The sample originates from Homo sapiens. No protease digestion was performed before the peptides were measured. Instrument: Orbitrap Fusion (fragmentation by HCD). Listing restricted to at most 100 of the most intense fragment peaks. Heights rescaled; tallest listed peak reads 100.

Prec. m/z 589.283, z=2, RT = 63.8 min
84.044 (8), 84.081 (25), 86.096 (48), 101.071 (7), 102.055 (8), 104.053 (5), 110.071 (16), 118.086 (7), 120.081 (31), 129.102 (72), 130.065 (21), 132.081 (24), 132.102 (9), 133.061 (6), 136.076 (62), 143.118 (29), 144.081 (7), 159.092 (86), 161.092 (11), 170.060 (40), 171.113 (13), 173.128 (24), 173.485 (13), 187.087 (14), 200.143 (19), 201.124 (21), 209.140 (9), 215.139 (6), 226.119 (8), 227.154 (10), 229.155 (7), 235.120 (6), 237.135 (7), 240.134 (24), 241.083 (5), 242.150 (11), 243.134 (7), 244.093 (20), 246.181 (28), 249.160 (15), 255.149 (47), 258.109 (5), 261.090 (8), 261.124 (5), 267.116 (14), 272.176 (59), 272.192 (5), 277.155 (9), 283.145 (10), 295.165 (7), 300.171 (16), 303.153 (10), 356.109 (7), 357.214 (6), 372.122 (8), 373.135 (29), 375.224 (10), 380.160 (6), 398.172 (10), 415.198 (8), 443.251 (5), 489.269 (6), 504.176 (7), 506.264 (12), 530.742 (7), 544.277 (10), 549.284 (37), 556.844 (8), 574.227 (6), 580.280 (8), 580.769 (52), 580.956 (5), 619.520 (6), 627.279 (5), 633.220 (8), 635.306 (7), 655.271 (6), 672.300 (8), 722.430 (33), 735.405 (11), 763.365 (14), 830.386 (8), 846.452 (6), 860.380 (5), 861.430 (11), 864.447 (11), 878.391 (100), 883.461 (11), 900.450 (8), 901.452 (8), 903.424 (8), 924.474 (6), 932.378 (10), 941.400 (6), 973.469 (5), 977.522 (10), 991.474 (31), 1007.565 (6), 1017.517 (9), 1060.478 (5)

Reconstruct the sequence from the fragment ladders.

The precursor has m/z 589.283 and charge 2+, which gives a neutral mass of 1176.551 Da.

From a start of water plus a proton (19.018), the y ions read from the C-terminal end:
y1 118.086: +99.068 = V
y2 246.181: +128.095 = K
y3 375.224: +129.043 = E
y4 506.264: +131.040 = M
y5 635.306: +129.042 = E
y6 763.365: +128.059 = Q
y7 878.391: +115.026 = D
y8 991.474: +113.083 = L/I
Interval from the last y ion to the full peptide (MH+): 186.08 = W

b series, read from the N-terminus, starting from a proton (1.007):
b2 300.171: +299.164 = a mass that would fit L/I + W
b3 415.198: +115.027 = D
b5 672.300: +257.102 = a mass that would fit A + W, or E + Q
b7 932.378: +260.078 = a mass that would fit E + M
b8 1060.478: +128.100 = K
Interval from the last b ion to the full peptide (MH+ less H2O): 99.07 = V

This spectrum was matched to WLDQEMEKV, which has a computed mass of 1176.549 Da. Caveat: nothing in these steps tells L from I.

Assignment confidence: 99%
Explained peaks: 84.044 is immonium E-18; 84.081 is immonium K-17; 86.096 is immonium L/I; 101.071 is immonium Q; 102.055 is immonium E; 104.053 is immonium M; 118.086 is y_1; 159.092 is immonium W; 229.155 is y_2-17; 246.181 is y_2; 272.176 is a_2; 300.171 is b_2; 357.214 is y_3-18; 373.135 is internal DQE; 375.224 is y_3; 415.198 is b_3; 504.176 is internal DQEM; 506.264 is y_4; 530.742 is b_8(2+); 580.280 is parent-18(2+); 580.769 is parent-17(2+); 635.306 is y_5; 655.271 is b_5-17; 672.300 is b_5; 763.365 is y_6; 860.380 is y_7-18; 878.391 is y_7; 932.378 is b_7; 973.469 is y_8-18; 991.474 is y_8; 1060.478 is b_8